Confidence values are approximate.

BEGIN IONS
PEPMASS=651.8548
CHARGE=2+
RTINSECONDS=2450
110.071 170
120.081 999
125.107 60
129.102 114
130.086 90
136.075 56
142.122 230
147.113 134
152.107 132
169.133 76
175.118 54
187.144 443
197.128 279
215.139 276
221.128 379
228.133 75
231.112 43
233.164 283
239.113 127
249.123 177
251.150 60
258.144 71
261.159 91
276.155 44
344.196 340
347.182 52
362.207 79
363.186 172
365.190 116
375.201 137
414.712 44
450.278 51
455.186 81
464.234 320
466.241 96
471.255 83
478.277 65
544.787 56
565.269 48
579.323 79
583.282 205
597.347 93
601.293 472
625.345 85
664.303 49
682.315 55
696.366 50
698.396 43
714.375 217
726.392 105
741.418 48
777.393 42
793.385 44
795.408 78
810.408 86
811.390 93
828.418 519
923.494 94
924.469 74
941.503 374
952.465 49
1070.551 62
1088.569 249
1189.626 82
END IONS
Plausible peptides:
  LTFLNLHTSEK (very high, 99%)
Molecular formula: C59H95N15O18; Calculated mass: 1301.6980 Da; Mass error: -2.2 ppm; Matched intensity: 84%; Cleavages seen: 10 of 10; Order not shown by the fragments: none
Ions assigned: 147.113 (y1) | 276.155 (y2) | 363.186 (y3) | 464.234 (y4) | 601.293 (y5) | 714.375 (y6) | 828.418 (y7) | 414.712 (y7²⁺) | 941.503 (y8) | 471.255 (y8²⁺) | 1088.569 (y9) | 544.787 (y9²⁺) | 1189.626 (y10) | 215.139 (b2) | 362.207 (b3) | 129.102 (y1-H2O) | 130.086 (y1-NH3) | 258.144 (y2-H2O) | 583.282 (y5-H2O) | 696.366 (y6-H2O) | 810.408 (y7-H2O) | 811.390 (y7-NH3) | 924.469 (y8-NH3) | 1070.551 (y9-H2O) | 197.128 (b2-H2O) | 344.196 (b3-H2O) | 923.494 (b8-NH3) | 187.144 (a2) | 221.128 (internal TF-CO) | 228.133 (internal LN) | 231.112 (internal TF-H2O) | 233.164 (internal FL-CO) | 239.113 (internal HT) | 249.123 (internal TF) | 251.150 (internal LH) | 261.159 (internal FL) | 365.190 (internal NLH) | 375.201 (internal FLN) | 455.186 (internal HTSE) | 466.241 (internal NLHT) | 478.277 (internal LNLH) | 110.071 (imm H) | 120.081 (imm F)

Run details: Recorded for this sample: run type: standard. Spectra were acquired by HCD fragmentation. These are synthetic peptides, not a digest.